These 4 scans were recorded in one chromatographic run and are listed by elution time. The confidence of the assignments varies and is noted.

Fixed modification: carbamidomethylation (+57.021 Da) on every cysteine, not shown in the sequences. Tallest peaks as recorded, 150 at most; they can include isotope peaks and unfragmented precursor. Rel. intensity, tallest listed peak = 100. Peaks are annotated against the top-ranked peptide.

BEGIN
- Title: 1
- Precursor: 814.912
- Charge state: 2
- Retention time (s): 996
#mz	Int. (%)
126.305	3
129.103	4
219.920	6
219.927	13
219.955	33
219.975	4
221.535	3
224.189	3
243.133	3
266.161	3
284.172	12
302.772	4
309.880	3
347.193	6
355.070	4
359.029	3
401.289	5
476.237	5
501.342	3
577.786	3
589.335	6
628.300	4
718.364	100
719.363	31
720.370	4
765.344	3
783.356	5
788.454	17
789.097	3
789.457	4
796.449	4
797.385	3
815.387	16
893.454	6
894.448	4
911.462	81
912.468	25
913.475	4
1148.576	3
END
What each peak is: none
Proposed sequence: unidentified

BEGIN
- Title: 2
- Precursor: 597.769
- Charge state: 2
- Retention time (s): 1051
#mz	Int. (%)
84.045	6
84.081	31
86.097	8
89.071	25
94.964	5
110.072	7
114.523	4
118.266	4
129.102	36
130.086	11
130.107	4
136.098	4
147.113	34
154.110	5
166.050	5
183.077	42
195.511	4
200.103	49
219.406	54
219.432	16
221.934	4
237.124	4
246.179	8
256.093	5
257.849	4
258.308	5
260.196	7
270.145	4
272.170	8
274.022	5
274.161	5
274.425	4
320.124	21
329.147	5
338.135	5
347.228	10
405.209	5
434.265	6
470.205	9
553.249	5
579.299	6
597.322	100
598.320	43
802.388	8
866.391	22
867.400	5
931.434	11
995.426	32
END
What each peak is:
* 147.113 = y_1
* 246.179 = y_2
* 866.391 = y_7
* 995.426 = y_8
* 200.103 = b_2
* 329.147 = b_3
* 129.102 = y_1-H2O
* 130.086 = y_1-NH3
* 802.388 = y_7-CH4SO
* 931.434 = y_8-CH4SO
* 553.249 = y_9-H2O^2
* 183.077 = b_2-NH3
* 84.045 = immonium E-H2O
* 84.081 = immonium K-NH3
* 130.107 = y_1-H2O 13C
* 867.400 = y_7 13C
Proposed sequence: AQESQM[Oxidation]EEVK
Probability: 75%

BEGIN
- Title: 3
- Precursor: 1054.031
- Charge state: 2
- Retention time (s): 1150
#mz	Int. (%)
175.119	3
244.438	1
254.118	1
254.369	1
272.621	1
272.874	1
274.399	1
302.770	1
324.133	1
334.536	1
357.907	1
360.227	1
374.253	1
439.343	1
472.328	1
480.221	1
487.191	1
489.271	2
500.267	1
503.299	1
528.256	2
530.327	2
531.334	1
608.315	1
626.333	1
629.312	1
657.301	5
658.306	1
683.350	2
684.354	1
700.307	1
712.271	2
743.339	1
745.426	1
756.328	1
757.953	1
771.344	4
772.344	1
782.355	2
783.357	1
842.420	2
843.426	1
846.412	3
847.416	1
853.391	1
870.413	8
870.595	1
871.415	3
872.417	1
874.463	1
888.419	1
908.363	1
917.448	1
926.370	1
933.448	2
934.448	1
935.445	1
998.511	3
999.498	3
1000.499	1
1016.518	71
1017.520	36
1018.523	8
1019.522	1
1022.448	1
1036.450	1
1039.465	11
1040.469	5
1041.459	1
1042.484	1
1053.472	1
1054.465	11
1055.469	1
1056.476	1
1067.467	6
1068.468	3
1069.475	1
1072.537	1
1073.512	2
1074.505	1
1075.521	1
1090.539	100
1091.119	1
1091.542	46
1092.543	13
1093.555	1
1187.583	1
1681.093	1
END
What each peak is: none
Proposed sequence: no peptide assigned

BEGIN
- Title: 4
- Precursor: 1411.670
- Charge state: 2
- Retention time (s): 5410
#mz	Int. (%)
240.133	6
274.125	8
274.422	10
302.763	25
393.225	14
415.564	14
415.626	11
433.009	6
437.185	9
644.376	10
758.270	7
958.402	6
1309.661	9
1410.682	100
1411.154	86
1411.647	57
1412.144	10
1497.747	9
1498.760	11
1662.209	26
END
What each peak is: none
Proposed sequence: none found

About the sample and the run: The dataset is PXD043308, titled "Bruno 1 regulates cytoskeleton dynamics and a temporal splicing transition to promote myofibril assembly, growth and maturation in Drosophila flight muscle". In terms of species, the sample is from Drosophila melanogaster. Recorded for this sample: material: flight muscle. Enzymatic digestion was performed using trypsin. MS instrument: Q Exactive HF | fragmentation: HCD.